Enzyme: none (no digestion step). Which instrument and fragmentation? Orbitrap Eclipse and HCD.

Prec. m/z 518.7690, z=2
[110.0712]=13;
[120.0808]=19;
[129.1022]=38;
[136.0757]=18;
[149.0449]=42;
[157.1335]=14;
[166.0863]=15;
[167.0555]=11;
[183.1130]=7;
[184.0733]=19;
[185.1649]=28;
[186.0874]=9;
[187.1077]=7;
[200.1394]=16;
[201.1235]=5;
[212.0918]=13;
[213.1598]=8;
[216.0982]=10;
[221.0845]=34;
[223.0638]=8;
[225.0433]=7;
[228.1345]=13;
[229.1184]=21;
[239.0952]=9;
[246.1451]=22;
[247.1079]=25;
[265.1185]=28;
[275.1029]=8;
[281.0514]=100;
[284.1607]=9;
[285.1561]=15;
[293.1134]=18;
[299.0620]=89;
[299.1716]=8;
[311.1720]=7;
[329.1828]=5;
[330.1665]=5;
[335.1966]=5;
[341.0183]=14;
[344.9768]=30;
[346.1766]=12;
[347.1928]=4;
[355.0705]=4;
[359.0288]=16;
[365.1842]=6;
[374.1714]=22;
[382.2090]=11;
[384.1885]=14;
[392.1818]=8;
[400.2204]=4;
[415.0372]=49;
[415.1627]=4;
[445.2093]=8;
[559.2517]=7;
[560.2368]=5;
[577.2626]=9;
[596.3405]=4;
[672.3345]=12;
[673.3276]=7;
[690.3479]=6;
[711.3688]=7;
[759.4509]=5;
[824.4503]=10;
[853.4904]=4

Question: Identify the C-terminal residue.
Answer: Leucine or isoleucine (L/I).

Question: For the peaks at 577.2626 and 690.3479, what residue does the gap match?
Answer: The separation is 113.0853, consistent with leucine or isoleucine (L/I) at residue mass 113.0841.

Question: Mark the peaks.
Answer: 246.1451 (y_2 +NL), 347.1928 (y_3 +T), 293.1134 (b_2 +EY), 392.1818 (b_3 +V), 577.2626 (b_5 +AN), 690.3479 (b_6 +L), 228.1345 (y_2-H2O), 229.1184 (y_2-NH3), 329.1828 (y_3-H2O), 330.1665 (y_3-NH3), 275.1029 (b_2-H2O), 374.1714 (b_3-H2O), 445.2093 (b_4-H2O), 559.2517 (b_5-H2O), 560.2368 (b_5-NH3), 672.3345 (b_6-H2O), 265.1185 (a_2), 285.1561 (int(VAN)), 299.1716 (int(ANL)), 400.2204 (int(ANLT)), 136.0757 (Y immonium)

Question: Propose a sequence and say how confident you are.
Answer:
1. EYVANLTNL	99%